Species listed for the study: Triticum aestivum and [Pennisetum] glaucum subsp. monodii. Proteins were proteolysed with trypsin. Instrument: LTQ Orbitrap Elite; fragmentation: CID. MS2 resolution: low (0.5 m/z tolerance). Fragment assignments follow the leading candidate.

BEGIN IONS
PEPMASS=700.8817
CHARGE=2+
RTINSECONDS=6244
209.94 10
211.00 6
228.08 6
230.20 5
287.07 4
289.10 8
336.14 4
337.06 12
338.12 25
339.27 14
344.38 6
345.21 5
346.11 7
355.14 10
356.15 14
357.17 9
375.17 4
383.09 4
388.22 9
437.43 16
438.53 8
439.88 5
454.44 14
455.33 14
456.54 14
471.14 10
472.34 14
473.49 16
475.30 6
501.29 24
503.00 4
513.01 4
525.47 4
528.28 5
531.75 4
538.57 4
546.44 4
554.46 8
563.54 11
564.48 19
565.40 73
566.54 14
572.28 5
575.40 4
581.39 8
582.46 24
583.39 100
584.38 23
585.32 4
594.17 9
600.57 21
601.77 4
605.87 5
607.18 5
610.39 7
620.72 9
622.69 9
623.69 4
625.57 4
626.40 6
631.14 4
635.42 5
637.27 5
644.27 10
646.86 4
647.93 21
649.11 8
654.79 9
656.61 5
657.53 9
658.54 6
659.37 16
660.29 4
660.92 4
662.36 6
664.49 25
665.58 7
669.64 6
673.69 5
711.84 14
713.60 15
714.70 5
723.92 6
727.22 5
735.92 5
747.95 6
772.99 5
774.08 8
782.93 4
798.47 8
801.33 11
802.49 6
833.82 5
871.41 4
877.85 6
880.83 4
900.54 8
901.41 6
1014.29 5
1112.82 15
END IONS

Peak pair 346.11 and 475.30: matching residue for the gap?
Peak-to-peak difference 129.19; matches glutamate (E), residue mass 129.04.

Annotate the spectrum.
{"b3": 346.11, "y3": 388.22, "b4": 475.30, "y4": 501.29, "b5-17": 572.28, "y5-18": 582.46, "y5-17": 583.39, "y5-17 M+1": 584.38, "y10^2": 594.17, "y5": 600.57, "y5 M+1": 601.77, "y6": 713.60, "y6 M+1": 714.70, "b7": 801.33, "b7 M+1": 802.49, "b8": 900.54, "b8 M+1": 901.41, "b10": 1112.82}

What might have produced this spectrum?
1. (ac)-ATMENVIVLVNR, near certain, 99%

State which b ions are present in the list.
b3, b4, b7, b8 and b10.

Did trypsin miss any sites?
No site was missed.

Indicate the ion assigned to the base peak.
The ion observed at m/z 583.39 is y5-17. It represents the last 5 residues (VLVNR), charge 1+ after loss of ammonia.